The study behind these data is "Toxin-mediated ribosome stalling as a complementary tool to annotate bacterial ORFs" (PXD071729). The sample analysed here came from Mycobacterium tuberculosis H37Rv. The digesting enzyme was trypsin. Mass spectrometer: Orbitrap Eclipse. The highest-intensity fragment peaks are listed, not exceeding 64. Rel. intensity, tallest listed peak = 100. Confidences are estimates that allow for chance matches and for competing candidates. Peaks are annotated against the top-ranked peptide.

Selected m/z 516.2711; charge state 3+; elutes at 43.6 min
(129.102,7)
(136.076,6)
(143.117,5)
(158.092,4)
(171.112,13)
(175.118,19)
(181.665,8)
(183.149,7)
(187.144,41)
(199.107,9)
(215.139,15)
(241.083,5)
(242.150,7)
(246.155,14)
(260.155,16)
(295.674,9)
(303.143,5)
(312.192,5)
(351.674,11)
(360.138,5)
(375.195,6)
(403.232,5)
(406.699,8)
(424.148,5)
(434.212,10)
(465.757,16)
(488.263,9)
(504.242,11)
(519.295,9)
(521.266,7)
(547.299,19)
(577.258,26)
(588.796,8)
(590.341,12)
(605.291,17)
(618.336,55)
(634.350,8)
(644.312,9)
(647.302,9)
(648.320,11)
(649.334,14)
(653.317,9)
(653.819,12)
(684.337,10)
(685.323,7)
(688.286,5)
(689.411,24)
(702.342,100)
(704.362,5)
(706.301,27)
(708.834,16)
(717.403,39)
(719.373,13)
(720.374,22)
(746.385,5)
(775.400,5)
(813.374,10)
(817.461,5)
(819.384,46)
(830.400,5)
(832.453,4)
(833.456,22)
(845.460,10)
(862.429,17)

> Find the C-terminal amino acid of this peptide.
R, arginine.

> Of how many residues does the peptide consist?
Residues: 13.

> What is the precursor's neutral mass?
Neutral mass = 3 × (m/z − 1.00728) = 1545.791 Da.

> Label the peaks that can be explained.
y1 at 175.12, y2 at 246.16, y3 at 375.20, y4 at 504.24, y5 at 605.29, y5²⁺ at 303.14, y6 at 702.34, y6²⁺ at 351.67, y7 at 830.40, b3 at 434.21, b4 at 547.30, b5 at 618.34, b6 at 717.40, b7 at 845.46, y1-NH3 at 158.09, y6-H2O at 684.34, y6-NH3 at 685.32, y7-NH3 at 813.37, y7-H2O²⁺ at 406.70, a5 at 590.34, a6 at 689.41, a7 at 817.46, int(AV-CO) at 143.12, int(AV) at 171.11, int(PT) at 199.11, int(TEE) at 360.14, immonium Y at 136.08

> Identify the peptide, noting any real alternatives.
YRNIAVQPTEEAR (high)

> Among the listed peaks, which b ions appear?
b3, b4, b5, b6 and b7.